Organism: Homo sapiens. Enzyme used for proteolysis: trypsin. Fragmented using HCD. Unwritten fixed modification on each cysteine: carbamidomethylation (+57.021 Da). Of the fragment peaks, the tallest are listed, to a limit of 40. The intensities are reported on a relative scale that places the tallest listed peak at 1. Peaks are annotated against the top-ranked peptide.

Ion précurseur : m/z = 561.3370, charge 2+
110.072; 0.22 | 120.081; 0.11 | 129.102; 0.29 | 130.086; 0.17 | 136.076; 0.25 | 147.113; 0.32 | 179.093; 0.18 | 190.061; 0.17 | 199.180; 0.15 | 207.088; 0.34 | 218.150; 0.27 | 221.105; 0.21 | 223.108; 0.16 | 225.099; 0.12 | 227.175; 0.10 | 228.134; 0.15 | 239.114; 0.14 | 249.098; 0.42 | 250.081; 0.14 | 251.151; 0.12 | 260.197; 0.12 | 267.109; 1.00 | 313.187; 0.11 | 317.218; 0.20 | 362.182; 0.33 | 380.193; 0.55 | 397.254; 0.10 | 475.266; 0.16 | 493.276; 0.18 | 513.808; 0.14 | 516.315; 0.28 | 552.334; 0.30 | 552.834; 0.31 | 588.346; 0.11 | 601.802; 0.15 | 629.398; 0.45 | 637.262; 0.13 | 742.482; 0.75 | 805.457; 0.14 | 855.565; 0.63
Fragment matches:
147.113 y1
218.150 y2
317.218 y3
516.315 y5
629.398 y6
742.482 y7
855.565 y8
267.109 b2
380.193 b3
493.276 b4
805.457 b7
129.102 y1-H2O
130.086 y1-NH3
249.098 b2-H2O
362.182 b3-H2O
475.266 b4-H2O
588.346 b5-H2O
239.114 a2
552.334 p-H2O^2+
199.180 int LI-CO
227.175 int LI
228.134 int QV
251.151 int HL
313.187 int IAQ
110.072 immonium H
552.834 p-H2O^2+ 13C
Putative IDs:
- (+42.01)-SHLIIAQVAK (very strong)
Molecular formula: C51H88N14O14; Calculated monoisotopic mass: 1120.6604 Da; Intensity explained: 77%; Bond coverage: 7 of 9; Taxon: Homo sapiens; Measured neutral mass: 1120.659 Da